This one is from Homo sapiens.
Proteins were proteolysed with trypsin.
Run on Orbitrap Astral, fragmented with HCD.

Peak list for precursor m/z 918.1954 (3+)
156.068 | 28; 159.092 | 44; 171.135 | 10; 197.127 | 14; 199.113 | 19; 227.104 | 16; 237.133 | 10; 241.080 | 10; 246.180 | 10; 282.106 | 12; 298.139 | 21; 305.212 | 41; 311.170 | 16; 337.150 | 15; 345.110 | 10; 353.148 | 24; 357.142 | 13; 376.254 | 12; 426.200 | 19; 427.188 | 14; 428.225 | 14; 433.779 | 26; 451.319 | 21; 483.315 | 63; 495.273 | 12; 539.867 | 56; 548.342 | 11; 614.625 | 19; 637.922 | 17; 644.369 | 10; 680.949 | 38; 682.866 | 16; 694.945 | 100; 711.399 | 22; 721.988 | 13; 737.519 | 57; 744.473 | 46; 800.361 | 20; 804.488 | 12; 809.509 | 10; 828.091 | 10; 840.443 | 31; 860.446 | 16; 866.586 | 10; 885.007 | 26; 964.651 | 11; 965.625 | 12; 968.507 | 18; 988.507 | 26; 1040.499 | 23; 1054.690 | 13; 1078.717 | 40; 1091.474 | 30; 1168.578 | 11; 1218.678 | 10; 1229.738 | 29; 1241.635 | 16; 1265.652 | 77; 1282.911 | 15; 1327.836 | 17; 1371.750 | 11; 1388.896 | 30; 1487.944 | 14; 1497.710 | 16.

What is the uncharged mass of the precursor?
2751.564 Da, from (m/z − 1.00728) × 3.

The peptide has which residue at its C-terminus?
That is lysine (K).

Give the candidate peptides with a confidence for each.
[TMTpro]-K[TMTpro]EVIPVNVPEAQEEMK[TMTpro]
Certainty: 99%

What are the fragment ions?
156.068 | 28 unknown; 159.092 | 44 unknown; 171.135 | 10 unknown; 197.127 | 14 PV internal; 199.113 | 19 unknown; 227.104 | 16 PE internal; 237.133 | 10 unknown; 241.080 | 10 unknown; 246.180 | 10 unknown; 282.106 | 12 unknown; 298.139 | 21 PEA internal; 305.212 | 41 cleaved tag; 311.170 | 16 PVN internal; 337.150 | 15 unknown; 345.110 | 10 unknown; 353.148 | 24 unknown; 357.142 | 13 unknown; 376.254 | 12 unknown; 426.200 | 19 PEAQ internal; 427.188 | 14 unknown; 428.225 | 14 unknown; 433.779 | 26 b2^2; 451.319 | 21 y1; 483.315 | 63 b3^2; 495.273 | 12 unknown; 539.867 | 56 b4^2; 548.342 | 11 unknown; 614.625 | 19 unknown; 637.922 | 17 b6^2; 644.369 | 10 unknown; 680.949 | 38 unknown; 682.866 | 16 y9^2; 694.945 | 100 b7^2; 711.399 | 22 y3; 721.988 | 13 unknown; 737.519 | 57 b1; 744.473 | 46 b8^2; 800.361 | 20 unknown; 804.488 | 12 unknown; 809.509 | 10 unknown; 828.091 | 10 unknown; 840.443 | 31 y4; 860.446 | 16 unknown; 866.586 | 10 unknown; 885.007 | 26 unknown; 964.651 | 11 unknown; 965.625 | 12 b3; 968.507 | 18 y5; 988.507 | 26 unknown; 1040.499 | 23 unknown; 1054.690 | 13 unknown; 1078.717 | 40 b4; 1091.474 | 30 unknown; 1168.578 | 11 y7; 1218.678 | 10 unknown; 1229.738 | 29 unknown; 1241.635 | 16 unknown; 1265.652 | 77 y8; 1282.911 | 15 unknown; 1327.836 | 17 unknown; 1371.750 | 11 unknown; 1388.896 | 30 b7; 1487.944 | 14 b8; 1497.710 | 16 unknown.

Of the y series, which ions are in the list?
y1, y3, y4, y5, y7, y8 and y9.

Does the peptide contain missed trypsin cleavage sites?
1, after K1.